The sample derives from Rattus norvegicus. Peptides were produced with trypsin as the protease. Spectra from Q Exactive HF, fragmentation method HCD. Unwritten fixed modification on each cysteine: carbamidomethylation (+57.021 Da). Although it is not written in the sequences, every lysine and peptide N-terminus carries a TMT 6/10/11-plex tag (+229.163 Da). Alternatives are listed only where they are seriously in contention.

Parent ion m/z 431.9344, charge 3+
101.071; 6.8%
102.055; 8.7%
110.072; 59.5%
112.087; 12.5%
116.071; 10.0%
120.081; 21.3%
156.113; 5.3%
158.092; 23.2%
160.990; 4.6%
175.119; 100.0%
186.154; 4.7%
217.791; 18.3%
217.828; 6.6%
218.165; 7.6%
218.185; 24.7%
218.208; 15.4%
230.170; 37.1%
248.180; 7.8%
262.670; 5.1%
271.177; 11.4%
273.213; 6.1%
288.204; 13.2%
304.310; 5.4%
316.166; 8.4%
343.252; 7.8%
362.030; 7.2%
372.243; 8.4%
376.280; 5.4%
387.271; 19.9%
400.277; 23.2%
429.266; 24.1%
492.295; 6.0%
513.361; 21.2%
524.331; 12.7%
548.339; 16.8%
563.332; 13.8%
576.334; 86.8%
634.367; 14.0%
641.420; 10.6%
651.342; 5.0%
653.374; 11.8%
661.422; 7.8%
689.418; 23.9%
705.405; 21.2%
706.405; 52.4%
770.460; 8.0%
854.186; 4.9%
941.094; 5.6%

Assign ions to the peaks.
175.119  y1
288.204  y2
387.271  y3
524.331  y4
262.670  y4 2+
653.374  y5
343.252  b1
400.277  b2
513.361  b3
641.420  b4
770.460  b5
158.092  y1-NH3
271.177  y2-NH3
101.071  Q immonium
102.055  E immonium
110.072  H immonium
112.087  R-NH3 immonium
230.170  cleaved tag

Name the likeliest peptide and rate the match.
LGLQEHVIR
Estimated probability: 0.99
Also possible: -